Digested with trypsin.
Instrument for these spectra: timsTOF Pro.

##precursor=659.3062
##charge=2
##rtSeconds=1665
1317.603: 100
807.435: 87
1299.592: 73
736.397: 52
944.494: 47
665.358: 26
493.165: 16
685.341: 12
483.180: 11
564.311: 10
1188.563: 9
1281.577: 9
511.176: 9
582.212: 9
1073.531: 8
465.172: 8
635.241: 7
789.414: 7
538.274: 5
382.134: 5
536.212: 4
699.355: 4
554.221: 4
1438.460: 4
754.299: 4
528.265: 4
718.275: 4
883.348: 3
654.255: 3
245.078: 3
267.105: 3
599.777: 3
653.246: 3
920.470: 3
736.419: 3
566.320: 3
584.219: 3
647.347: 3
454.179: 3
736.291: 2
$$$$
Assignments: 564.311 = y4, 665.358 = y5 +T, 736.397 = y6 +A, 807.435 = y7 +A, 944.494 = y8 +H, 1073.531 = y9 +E, 1188.563 = y10 +D, 245.078 = b2 +ED, 511.176 = b4 +EH, 582.212 = b5 +A, 653.246 = b6 +A, 754.299 = b7 +T, 647.347 = y5-H2O, 789.414 = y7-H2O, 528.265 = y9-H2O++, 493.165 = b4-H2O, 635.241 = b6-H2O, 736.291 = b7-H2O, 883.348 = b8-H2O, 483.180 = a4, 554.221 = a5, 1317.603 = p, 382.134 = internal DEH
Top hit: EDEHAATFLER
Confidence: confident, 99%
PTMs: none
Error: -1.4 ppm
Bond coverage: 7 of 10
Source protein: ferroxidase (cp, A0A8K9X9D6)
Protein positions: 51-61
Measured neutral mass: 1316.598 Da
Order taken from the database: F8-R11